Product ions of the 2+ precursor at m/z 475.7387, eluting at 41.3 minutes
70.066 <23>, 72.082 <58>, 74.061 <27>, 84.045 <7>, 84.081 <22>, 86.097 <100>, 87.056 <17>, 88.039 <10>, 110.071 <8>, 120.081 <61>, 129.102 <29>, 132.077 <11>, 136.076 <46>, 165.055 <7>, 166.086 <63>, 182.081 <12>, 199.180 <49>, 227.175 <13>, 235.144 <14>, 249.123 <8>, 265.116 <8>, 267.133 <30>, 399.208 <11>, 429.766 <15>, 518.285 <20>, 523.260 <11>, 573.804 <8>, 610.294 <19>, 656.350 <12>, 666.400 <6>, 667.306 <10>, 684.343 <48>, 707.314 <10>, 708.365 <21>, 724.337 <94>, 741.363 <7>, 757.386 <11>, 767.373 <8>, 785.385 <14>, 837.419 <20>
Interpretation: NQRVGETF
ID confidence: high, 99%
Chemical formula: C40H63N13O14; Monoisotopic mass: 949.4617 Da; Error: +1.2 ppm; Intensity explained: 41%; Backbone bonds with an ion: 4 of 7; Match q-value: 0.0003; Stretches of unproven order: N1-Q2, V4-E6
Assignments: 72.082 -> imm. V; 74.061 -> imm. T; 84.045 -> imm. E-18; 87.056 -> a1; 120.081 -> imm. F; 166.086 -> y1; 249.123 -> y2-18; 267.133 -> y2; 399.208 -> b3; 656.350 -> a6; 667.306 -> b6-17; 684.343 -> b6; 708.365 -> y6; 767.373 -> b7-18; 785.385 -> b7

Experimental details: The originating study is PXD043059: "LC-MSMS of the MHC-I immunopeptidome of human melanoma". The sample was taken from Homo sapiens. Sample conditions: extract: MHC class I immunoprecipitated peptides. No digest: the peptides were measured without adding a protease. The spectra were recorded on orbitrap.